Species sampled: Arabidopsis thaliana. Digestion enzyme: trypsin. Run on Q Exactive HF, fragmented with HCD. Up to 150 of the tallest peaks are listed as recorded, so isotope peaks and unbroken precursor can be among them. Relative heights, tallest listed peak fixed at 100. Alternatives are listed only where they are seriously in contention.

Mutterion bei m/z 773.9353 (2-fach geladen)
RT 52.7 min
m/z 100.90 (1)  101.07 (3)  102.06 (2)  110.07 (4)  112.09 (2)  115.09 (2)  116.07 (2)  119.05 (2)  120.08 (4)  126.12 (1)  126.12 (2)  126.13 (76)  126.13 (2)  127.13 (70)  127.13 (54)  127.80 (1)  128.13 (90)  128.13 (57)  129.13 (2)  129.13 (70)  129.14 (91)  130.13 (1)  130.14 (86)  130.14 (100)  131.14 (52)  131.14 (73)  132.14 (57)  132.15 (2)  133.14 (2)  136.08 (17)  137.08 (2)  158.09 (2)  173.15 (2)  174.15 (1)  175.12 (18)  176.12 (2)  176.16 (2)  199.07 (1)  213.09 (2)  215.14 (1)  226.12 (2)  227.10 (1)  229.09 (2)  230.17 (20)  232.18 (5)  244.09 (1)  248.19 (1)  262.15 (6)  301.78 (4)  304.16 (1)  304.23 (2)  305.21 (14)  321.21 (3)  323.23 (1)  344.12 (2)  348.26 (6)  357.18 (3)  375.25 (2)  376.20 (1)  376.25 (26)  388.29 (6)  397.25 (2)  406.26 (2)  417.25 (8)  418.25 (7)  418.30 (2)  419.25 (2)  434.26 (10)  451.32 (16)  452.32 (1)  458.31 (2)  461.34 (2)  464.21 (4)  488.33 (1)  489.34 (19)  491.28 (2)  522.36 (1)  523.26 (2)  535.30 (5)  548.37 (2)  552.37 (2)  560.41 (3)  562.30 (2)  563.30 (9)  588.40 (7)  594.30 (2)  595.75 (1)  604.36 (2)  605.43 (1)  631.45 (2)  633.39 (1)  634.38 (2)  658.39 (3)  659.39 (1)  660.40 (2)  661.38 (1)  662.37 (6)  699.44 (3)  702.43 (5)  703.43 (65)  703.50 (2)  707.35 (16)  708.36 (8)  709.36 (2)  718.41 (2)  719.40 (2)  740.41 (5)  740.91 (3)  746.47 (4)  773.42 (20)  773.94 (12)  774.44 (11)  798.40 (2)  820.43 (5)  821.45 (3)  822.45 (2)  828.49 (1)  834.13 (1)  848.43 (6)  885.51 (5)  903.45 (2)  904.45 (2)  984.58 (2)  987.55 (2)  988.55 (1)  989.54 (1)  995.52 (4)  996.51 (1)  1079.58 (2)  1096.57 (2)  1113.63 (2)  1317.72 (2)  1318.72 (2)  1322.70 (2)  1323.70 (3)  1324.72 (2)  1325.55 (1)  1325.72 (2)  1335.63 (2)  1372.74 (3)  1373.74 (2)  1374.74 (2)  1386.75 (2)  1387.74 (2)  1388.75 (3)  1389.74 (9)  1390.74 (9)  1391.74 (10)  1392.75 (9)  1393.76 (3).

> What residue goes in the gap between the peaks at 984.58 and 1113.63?
Measured gap 129.05 versus residue mass 129.04: a match to glutamate (E).

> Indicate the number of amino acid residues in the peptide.
It has 8 residues.

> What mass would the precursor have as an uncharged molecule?
Evaluating 2 × (m/z − 1.00728) gives 1545.856 Da.

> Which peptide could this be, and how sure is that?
{"(tmtpro)-EEVGEFTK(tmtpro)": "very strong"}

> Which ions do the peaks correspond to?
130.14 tag reporter, 129.14 tag reporter, 128.13 tag reporter, 130.14 tag reporter, 126.13 tag reporter, 131.14 tag reporter, 127.13 tag reporter, 129.13 tag reporter, 132.14 tag reporter, 128.13 tag reporter, 127.13 tag reporter, 131.14 tag reporter, 451.32 y1, 305.21 whole tag, 773.94 prec++, 774.44 prec++ 13C, 434.26 b1, 563.30 b2, 662.37 b3, 848.43 b5, 885.51 y5, 535.30 a2, 995.52 b6, 120.08 imm. F, 699.44 y3, 552.37 y2, 406.26 a1, 984.58 y6, 102.06 imm. E, 719.40 b4, 1113.63 y7, 133.14 tag reporter, 634.38 a3, 132.15 tag reporter, 1096.57 b7, 126.12 tag reporter, 126.13 tag reporter, 129.13 tag reporter, 996.51 b6 13C, 828.49 y4, 452.32 y1 13C, 130.13 tag reporter, 126.12 tag reporter

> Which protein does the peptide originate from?
Lipoxygenase 2, chloroplastic (LOX2, P38418), residues 229 to 236; number of other genes with the same peptide: 4.

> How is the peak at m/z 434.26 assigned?
For m/z 434.26, the assignment is b1: the first residue (E), charge 1+.

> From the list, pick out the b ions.
b1, b2, b3, b4, b5, b6 and b7.

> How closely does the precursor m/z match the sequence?
Referenced to the computed m/z of 773.9341, the error is +1.6 ppm.